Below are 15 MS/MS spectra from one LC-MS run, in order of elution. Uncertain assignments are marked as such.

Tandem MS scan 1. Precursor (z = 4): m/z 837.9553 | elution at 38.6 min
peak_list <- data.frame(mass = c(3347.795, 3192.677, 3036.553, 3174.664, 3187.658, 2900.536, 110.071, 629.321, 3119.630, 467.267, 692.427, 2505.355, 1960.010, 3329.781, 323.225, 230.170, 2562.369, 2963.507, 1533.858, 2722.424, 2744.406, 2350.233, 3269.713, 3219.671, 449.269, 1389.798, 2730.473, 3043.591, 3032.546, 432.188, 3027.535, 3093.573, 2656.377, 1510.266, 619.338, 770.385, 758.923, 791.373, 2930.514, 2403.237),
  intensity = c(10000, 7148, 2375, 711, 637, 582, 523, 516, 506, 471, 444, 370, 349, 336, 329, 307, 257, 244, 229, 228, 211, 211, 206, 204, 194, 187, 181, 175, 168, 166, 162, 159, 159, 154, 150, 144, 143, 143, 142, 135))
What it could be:
#1 (tmtpro)-GSP(ox)GPAGP(ox)K(tmtpro)GSP(ox)GEAGRP(ox)GEAGLP(ox)GAK(tmtpro) - 30%
#2 (tmtpro)-GSP(ox)GP(ox)AGPK(tmtpro)GSP(ox)GEAGRP(ox)GEAGLP(ox)GAK(tmtpro) - 10%
The site of the modification is ambiguous.
What each peak is (top candidate):
692.427	y4
758.923	y13²⁺
1960.010	y18
2505.355	y20 +P(ox)K(tmtpro)
2562.369	y21 +G
2730.473	y23 +PA
2900.536	y25 +P(ox)G
449.269	b2 +(tmtpro)-GS
619.338	b4 +P(ox)G
1389.798	b9
1533.858	b11 +GS

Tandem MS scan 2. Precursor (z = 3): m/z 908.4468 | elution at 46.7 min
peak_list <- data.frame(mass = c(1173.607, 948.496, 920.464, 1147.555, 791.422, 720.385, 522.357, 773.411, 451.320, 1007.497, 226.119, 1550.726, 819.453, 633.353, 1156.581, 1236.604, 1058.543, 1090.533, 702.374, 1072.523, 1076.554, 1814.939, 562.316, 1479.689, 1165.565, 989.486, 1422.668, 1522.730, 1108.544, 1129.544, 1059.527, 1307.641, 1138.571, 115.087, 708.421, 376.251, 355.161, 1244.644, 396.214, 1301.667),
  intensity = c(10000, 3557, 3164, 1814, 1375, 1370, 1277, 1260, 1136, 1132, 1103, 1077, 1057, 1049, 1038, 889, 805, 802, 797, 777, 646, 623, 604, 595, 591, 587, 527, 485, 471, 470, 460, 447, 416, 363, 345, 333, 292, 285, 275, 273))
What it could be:
#1 (tmtpro)-AGEASAESTGAADGAPQEE(-h2o)GEAK(tmtpro) - 70%
#2 (tmtpro)-AGEASAESTGAADGAPQE(-h2o)EGEAK(tmtpro) - 15%
The site of the modification is ambiguous.
What each peak is (top candidate):
451.320	y1 +K(tmtpro)
522.357	y2 +A
708.421	y4 +GE
819.453	y5 +E(-h2o)
948.496	y6 +E
1076.554	y7 +Q
1173.607	y8 +P
1244.644	y9 +A
1301.667	y10 +G
376.251	b1 +(tmtpro)-A
562.316	b3 +GE
633.353	b4 +A
720.385	b5 +S
791.422	b6 +A
920.464	b7 +E
1007.497	b8 +S
1108.544	b9 +T
1165.565	b10 +G
1236.604	b11 +A
1307.641	b12 +A
1422.668	b13 +D
1479.689	b14 +G
1550.726	b15 +A
1058.543	y7-H2O
1059.527	y7-NH3
1156.581	y8-NH3
702.374	b5-H2O
773.411	b6-H2O
989.486	b8-H2O
1090.533	b9-H2O
1147.555	b10-H2O
1522.730	a15
226.119	PQ internal
355.161	PQE internal

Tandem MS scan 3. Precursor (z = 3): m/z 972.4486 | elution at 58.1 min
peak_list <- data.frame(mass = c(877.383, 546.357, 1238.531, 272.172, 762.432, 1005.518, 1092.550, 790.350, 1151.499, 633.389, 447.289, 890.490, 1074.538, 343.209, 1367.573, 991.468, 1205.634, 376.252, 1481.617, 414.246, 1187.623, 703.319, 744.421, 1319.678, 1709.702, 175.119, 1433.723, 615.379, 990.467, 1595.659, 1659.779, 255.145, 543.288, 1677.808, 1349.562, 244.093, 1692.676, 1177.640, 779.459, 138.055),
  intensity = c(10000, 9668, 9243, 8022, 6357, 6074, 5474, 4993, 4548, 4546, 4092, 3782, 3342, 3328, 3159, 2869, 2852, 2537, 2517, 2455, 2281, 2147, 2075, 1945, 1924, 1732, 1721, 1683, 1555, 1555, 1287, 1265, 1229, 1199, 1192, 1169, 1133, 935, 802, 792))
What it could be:
#1 (tmtpro)-AAVSEQDSLNNNESC(cam)LSSC(cam)EAAPR picked at isotope +2 - 90%
#2 (tmtpro)-AAVSEQDSLNNN(deam)ESC(cam)LSSC(cam)EAAPR picked at isotope +1 - 10%
The extra dalton could be deamidation or an isotope peak.
What each peak is (top candidate):
175.119	y1 +R
272.172	y2 +P
343.209	y3 +A
414.246	y4 +A
543.288	y5 +E
703.319	y6 +C(cam)
790.350	y7 +S
877.383	y8 +S
990.467	y9 +L
376.252	b1 +(tmtpro)-A
447.289	b2 +A
546.357	b3 +V
633.389	b4 +S
762.432	b5 +E
890.490	b6 +Q
1005.518	b7 +D
1092.550	b8 +S
1205.634	b9 +L
1319.678	b10 +N
1433.723	b11 +N
255.145	y2-NH3
615.379	b4-H2O
744.421	b5-H2O
1074.538	b8-H2O
1187.623	b9-H2O
1659.779	b13-NH3
1177.640	a9
244.093	QD internal
991.468	y9 isotope

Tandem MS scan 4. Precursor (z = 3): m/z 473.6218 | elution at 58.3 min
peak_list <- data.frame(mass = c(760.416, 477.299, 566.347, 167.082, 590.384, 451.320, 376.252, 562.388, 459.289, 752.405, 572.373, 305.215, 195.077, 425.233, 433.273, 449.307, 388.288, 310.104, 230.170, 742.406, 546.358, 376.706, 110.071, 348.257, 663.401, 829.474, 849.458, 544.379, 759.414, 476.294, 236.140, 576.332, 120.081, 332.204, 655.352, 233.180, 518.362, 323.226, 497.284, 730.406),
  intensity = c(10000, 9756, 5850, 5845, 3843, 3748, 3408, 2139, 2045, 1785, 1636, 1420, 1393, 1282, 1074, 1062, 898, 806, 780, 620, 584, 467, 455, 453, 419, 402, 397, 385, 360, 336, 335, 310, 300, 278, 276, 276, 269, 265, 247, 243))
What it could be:
#1 (tmtpro)-ATLPS(-h2o)PDK(tmtpro) - 90%
What each peak is:
451.320	y1 +K(tmtpro)
566.347	y2 +D
663.401	y3 +P
332.204	y3²⁺
829.474	y5 +PS(-h2o)
376.252	b1 +(tmtpro)-A
477.299	b2 +T
590.384	b3 +L
459.289	b2-H2O
572.373	b3-H2O
348.257	a1
449.307	a2
562.388	a3
167.082	PS(-h2o) internal
305.215	tag ion

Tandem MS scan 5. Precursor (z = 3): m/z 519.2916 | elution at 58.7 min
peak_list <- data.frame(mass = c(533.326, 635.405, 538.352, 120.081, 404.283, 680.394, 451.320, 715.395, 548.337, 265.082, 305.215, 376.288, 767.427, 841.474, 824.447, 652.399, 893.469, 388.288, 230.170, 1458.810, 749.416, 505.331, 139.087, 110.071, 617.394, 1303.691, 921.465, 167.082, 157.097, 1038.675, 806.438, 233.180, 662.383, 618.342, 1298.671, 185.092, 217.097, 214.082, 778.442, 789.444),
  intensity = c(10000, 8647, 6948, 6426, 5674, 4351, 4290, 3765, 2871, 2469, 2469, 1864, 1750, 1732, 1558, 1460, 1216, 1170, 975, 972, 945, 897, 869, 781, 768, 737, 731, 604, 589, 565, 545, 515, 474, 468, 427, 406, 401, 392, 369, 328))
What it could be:
#1 (tmtpro)-VEFSGN(-nh3)PSK(tmtpro) - 90%
What each peak is:
451.320	y1 +K(tmtpro)
538.352	y2 +S
635.405	y3 +P
789.444	y5 +GN(-nh3)
404.283	b1 +(tmtpro)-V
533.326	b2 +E
680.394	b3 +F
767.427	b4 +S
824.447	b5 +G
921.465	b6 +N(-nh3)
617.394	y3-H2O
715.395	y4-NH3
662.383	b3-H2O
749.416	b4-H2O
806.438	b5-H2O
376.288	a1
505.331	a2
652.399	a3
893.469	a6
157.097	PS-CO internal
167.082	PS-H2O internal
185.092	PS internal
120.081	F immonium
305.215	tag ion

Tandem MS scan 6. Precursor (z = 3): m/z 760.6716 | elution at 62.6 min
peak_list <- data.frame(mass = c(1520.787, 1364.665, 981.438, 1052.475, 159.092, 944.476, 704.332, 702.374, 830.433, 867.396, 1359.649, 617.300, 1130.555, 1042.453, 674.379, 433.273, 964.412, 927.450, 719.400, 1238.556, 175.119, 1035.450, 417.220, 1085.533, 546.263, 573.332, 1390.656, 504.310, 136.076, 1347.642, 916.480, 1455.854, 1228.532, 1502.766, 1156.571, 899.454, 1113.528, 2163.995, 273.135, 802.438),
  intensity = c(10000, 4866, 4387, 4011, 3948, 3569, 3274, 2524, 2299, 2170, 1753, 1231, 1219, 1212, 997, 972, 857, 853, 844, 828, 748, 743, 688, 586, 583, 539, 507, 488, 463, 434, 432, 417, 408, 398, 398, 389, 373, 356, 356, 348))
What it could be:
#1 (tmtpro)-QAS(ph)EQNWANYSAEQNR - 99%
What each peak is:
175.119	y1 +R
417.220	y3 +QN
546.263	y4 +E
617.300	y5 +A
704.332	y6 +S
867.396	y7 +Y
981.438	y8 +N
1052.475	y9 +A
1238.556	y10 +W
433.273	b1 +(tmtpro)-Q
504.310	b2 +A
1042.453	b6
1228.532	b7 +W
964.412	y8-NH3
1035.450	y9-NH3
573.332	b3-H3PO4
702.374	b4-H3PO4
830.433	b5-H3PO4
944.476	b6-H3PO4
1130.555	b7-H3PO4
136.076	Y immonium
159.092	W immonium

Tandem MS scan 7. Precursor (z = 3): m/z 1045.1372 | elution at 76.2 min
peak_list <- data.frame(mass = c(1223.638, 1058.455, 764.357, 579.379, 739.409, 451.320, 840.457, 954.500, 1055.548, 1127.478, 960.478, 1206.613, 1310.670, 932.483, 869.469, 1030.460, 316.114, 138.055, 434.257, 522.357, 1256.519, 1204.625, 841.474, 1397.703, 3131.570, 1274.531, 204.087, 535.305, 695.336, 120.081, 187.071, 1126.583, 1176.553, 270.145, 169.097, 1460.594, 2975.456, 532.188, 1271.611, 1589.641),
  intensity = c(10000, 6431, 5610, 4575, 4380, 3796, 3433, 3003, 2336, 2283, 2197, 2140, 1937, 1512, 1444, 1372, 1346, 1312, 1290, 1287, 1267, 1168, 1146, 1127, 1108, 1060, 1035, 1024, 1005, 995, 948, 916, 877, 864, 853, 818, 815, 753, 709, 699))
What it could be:
#1 (tmtpro)-ETC(cam)S(ph)PVSEGEEFSSPATNTC(cam)GAK(tmtpro) - 99%
What each peak is:
451.320	y1 +K(tmtpro)
522.357	y2 +A
579.379	y3 +G
739.409	y4 +C(cam)
840.457	y5 +T
954.500	y6 +N
1055.548	y7 +T
1126.583	y8 +A
1223.638	y9 +P
1310.670	y10 +S
1397.703	y11 +S
434.257	b1 +(tmtpro)-E
535.305	b2 +T
695.336	b3 +C(cam)
1058.455	b6 +S(ph)PV
1274.531	b8 +SE
1460.594	b10 +GE
1589.641	b11 +E
1206.613	y9-NH3
764.357	b4-H3PO4
960.478	b6-H3PO4
1127.478	b7-H2O
1176.553	b8-H3PO4
1256.519	b8-H2O
1030.460	a6
169.097	PA internal
187.071	EG internal
270.145	PAT internal
316.114	EGE internal
120.081	F immonium

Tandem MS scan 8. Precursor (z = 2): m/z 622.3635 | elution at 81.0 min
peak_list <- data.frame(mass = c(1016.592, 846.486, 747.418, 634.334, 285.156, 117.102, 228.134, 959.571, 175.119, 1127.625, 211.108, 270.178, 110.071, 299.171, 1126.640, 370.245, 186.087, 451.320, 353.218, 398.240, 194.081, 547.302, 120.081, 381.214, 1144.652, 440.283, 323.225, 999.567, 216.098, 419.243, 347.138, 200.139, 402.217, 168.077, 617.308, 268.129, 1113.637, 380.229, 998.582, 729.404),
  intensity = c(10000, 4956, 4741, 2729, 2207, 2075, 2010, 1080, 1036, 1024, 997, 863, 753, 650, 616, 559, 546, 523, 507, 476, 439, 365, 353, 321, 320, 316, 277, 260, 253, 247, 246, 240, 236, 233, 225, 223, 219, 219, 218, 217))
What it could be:
#1 VQGLVISQMLR - 99%
What each peak is:
175.119	y1 +R
419.243	y3 +ML
547.302	y4 +Q
634.334	y5 +S
747.418	y6 +I
846.486	y7 +V
959.571	y8 +L
1016.592	y9 +G
1144.652	y10 +Q
228.134	b2 +VQ
285.156	b3 +G
398.240	b4 +L
402.217	y3-NH3
617.308	y5-NH3
729.404	y6-H2O
998.582	y9-H2O
999.567	y9-NH3
1126.640	y10-H2O
1127.625	y10-NH3
211.108	b2-NH3
268.129	b3-NH3
380.229	b4-H2O
381.214	b4-NH3
200.139	a2
370.245	a4
186.087	QG internal
216.098	SQ internal
299.171	QGL internal
347.138	SQM internal

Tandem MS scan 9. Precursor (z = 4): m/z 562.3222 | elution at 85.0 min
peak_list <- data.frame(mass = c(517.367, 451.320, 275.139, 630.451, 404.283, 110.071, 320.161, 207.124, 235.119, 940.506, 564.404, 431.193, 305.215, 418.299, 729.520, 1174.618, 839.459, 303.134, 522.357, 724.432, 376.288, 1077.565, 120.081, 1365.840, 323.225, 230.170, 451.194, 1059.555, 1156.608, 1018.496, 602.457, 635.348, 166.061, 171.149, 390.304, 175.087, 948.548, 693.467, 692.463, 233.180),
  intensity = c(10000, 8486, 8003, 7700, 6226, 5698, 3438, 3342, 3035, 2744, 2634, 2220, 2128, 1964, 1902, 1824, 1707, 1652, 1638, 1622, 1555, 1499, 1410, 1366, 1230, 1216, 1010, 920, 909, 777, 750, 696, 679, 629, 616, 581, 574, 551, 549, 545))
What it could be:
#1 (tmtpro)-VLLVVDEPHTDW(ox)AK(tmtpro) - 90%
What each peak is:
451.320	y1 +K(tmtpro)
522.357	y2 +A
724.432	y3 +W(ox)
839.459	y4 +D
940.506	y5 +T
1077.565	y6 +H
1174.618	y7 +P
404.283	b1 +(tmtpro)-V
517.367	b2 +L
630.451	b3 +L
729.520	b4 +V
1059.555	y6-H2O
1156.608	y7-H2O
376.288	a1
602.457	a3
207.124	PH-CO internal
235.119	PH internal
451.194	PHTD internal
110.071	H immonium
305.215	tag ion

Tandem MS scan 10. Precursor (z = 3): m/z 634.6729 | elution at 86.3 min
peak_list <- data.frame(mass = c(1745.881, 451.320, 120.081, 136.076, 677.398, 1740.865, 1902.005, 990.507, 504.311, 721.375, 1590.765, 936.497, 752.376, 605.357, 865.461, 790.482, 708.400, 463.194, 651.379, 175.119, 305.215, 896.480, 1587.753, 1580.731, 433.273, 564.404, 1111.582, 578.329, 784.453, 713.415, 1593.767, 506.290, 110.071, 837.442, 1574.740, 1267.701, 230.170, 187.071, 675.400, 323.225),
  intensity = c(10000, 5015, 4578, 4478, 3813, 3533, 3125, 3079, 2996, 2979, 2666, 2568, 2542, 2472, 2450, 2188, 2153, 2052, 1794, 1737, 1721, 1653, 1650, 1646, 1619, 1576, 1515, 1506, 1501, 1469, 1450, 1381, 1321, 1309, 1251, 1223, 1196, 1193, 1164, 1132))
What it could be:
#1 (tmtpro)-QAFGEQALMRPTTF picked at isotope +1 - 90%
What each peak is:
752.376	y6
865.461	y7 +L
936.497	y8 +A
433.273	b1 +(tmtpro)-Q
504.311	b2 +A
651.379	b3 +F
708.400	b4 +G
837.442	b5 +E
120.081	F immonium
305.215	tag ion

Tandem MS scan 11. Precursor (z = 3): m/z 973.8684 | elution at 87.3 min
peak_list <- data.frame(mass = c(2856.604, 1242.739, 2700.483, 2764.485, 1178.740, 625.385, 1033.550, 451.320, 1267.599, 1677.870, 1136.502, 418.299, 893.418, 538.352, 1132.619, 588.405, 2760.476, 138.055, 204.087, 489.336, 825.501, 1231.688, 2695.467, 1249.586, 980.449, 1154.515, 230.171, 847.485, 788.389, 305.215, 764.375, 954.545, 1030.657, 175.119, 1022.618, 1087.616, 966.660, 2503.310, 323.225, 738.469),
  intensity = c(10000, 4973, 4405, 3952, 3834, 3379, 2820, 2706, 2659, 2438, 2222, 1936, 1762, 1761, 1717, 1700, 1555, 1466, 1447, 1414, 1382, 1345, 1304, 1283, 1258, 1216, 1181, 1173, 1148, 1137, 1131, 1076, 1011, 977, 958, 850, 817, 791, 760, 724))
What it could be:
#1 (tmtpro)-IAVGSDADVVIW(diox)DPDK(tmtpro)M(ox)K(tmtpro) - 85%
What each peak is:
451.320	y1 +K(tmtpro)
1030.657	y3 +K(tmtpro)M(ox)
1242.739	y5 +PD
418.299	b1 +(tmtpro)-I
489.336	b2 +A
588.405	b3 +V
847.485	b6 +GSD
1033.550	b8 +AD
1132.619	b9 +V
1231.688	b10 +V
1677.870	b13 +IW(diox)D
966.660	y3-CH4SO
1178.740	y5-CH4SO
305.215	tag ion

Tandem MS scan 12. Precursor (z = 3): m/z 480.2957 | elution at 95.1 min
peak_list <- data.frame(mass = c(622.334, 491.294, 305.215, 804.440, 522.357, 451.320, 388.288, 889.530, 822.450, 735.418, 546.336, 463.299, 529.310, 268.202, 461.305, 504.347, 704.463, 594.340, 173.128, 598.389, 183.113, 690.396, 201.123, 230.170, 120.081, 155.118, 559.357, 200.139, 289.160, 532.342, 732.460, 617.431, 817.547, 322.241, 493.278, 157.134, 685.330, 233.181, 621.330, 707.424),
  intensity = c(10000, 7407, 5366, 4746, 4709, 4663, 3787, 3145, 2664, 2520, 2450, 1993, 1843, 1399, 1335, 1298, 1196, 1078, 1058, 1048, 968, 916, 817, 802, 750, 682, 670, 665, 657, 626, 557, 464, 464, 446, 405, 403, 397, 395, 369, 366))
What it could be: none found

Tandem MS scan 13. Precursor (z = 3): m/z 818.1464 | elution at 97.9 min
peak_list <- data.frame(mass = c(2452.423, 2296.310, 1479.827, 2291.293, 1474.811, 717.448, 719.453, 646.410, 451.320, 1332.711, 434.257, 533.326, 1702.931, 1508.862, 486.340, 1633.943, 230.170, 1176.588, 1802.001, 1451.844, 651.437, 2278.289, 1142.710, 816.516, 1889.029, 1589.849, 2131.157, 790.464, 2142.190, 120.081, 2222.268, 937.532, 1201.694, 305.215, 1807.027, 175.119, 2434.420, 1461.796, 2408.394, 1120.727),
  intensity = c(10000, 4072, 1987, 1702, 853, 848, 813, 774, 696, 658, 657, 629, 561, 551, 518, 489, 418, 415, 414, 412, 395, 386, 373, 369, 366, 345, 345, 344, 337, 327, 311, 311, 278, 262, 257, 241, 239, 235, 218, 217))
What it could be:
#1 (tmtpro)-EVIAVQGPPDGTVLVSIK(tmtpro) + a sodium ion in place of a proton (+21.982 Da) (site open) - 90%
What each peak is:
451.320	y1 +K(tmtpro)
651.437	y3 +SI
1120.727	y8
1451.844	y11 +PPD(na)
1508.862	y12 +G
1807.027	y15 +AVQ
434.257	b1 +(tmtpro)-E
533.326	b2 +V
646.410	b3 +I
717.448	b4 +A
816.516	b5 +V
1332.711	b10
1589.849	b13 +GTV
1702.931	b14 +L
1802.001	b15 +V
1889.029	b16 +S
2452.423	precursor
305.215	tag ion

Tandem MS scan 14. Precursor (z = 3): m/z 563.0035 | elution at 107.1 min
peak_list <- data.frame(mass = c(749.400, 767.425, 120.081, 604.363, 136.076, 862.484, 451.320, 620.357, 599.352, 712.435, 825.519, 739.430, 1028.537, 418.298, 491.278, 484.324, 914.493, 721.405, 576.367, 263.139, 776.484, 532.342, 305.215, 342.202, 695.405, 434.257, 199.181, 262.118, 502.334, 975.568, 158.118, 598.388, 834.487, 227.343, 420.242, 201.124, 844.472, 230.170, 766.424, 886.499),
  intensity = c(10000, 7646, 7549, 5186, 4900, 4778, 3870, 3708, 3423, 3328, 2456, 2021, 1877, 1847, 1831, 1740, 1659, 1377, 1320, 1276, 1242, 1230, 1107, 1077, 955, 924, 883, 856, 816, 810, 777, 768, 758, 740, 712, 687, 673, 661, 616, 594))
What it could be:
#1 (tmtpro)-LSDEILIDILT(-h2o)R - 75%
#2 (tmtpro)-LSDEILID(-h2o)ILTR - 10%
The site of the modification is ambiguous.
What each peak is (top candidate):
484.324	y4
599.352	y5 +D
712.435	y6 +I
825.519	y7 +L
418.298	b1 +(tmtpro)-L
620.357	b3 +SD
749.400	b4 +E
862.484	b5 +I
975.568	b6 +L
695.405	y6-NH3
844.472	b5-H2O
721.405	a4
834.487	a5
342.202	LID internal
305.215	tag ion

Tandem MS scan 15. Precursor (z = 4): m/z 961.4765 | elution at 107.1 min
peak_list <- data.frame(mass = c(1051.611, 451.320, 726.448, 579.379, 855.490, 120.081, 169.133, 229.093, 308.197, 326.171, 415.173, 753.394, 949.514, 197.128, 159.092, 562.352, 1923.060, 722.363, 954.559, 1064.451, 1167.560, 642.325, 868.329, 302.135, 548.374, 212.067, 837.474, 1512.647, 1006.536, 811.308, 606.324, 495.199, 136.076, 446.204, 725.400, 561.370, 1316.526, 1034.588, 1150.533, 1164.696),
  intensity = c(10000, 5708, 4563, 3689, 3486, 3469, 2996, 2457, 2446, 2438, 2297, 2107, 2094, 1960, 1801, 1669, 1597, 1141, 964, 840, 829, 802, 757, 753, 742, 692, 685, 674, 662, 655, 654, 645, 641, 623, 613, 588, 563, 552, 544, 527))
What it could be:
#1 NNWPPLPSNFPVGPC(cam)FYQDFSVDIPVEFQK(tmtpro) - 90%
What each peak is:
451.320	y1 +K(tmtpro)
579.379	y2 +Q
726.448	y3 +F
855.490	y4 +E
954.559	y5 +V
1051.611	y6 +P
1164.696	y7 +I
229.093	b2 +NN
415.173	b3 +W
722.363	b6 +PPL
1167.560	b10
561.370	y2-H2O
562.352	y2-NH3
837.474	y4-H2O
1034.588	y6-NH3
212.067	b2-NH3
495.199	b4-NH3
1150.533	b10-NH3
169.133	PV-CO internal
197.128	PV internal
302.135	SVD internal
308.197	PPL internal
326.171	DIP internal
446.204	PSNF internal
606.324	PPLPSN internal
642.325	PSNFPV internal
811.308	PC(cam)FYQD internal
120.081	F immonium
136.076	Y immonium
159.092	W immonium

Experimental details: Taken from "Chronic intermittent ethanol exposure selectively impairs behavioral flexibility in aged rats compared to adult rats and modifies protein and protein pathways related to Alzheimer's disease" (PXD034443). Species: Rattus norvegicus. Conditions of this sample: material: hippocampus; time: young adult (8 weeks old at start); tmt mix: ethanol gavage and water gavage rats; fraction: 5. Digestion protease: trypsin. Instrument used: Q Exactive HF.